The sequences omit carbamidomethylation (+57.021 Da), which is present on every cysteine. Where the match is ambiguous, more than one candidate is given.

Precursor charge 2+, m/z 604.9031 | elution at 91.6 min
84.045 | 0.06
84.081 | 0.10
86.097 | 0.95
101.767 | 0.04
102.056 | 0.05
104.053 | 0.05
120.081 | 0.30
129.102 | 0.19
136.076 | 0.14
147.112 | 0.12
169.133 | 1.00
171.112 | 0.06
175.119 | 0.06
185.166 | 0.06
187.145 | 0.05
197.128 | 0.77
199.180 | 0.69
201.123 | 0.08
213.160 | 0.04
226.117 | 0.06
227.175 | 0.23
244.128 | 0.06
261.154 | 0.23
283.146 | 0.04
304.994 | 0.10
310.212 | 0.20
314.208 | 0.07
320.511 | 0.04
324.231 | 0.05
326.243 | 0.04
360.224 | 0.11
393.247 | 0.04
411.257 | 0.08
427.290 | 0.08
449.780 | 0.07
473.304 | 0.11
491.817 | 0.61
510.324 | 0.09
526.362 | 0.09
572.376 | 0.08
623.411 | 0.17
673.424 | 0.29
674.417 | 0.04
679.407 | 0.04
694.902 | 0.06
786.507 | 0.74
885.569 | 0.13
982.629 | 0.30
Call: LIPVLTVLVNK
Estimated confidence: confident, 99%
Other possibilities: nothing close
Modified residues: none
Chemical formula: C58H105N13O14
Monoisotopic mass: 1207.7904 Da
Error: +1.0 ppm
Explained intensity: 84%
Measured neutral mass: 1207.792 Da
Peak identities:
84.081 K-NH3 immonium
86.097 L/I immonium
129.102 y1-H2O
147.112 y1
169.133 internal-PV-CO
185.166 internal-VL-CO
197.128 internal-PV
199.180 a2
201.123 internal-TV
213.160 internal-VL
227.175 b2
244.128 y2-NH3
261.154 y2
310.212 internal-IPV
314.208 internal-VLT
324.231 b3
360.224 y3
411.257 internal-PVLT
427.290 internal-LTVL
473.304 y4
491.817 y9^2
510.324 internal-PVLTV
572.376 y5
623.411 internal-PVLTVL
673.424 y6
786.507 y7
885.569 y8
982.629 y9

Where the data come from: Proteins were proteolysed with trypsin. Setup: Q Exactive HF-X, HCD.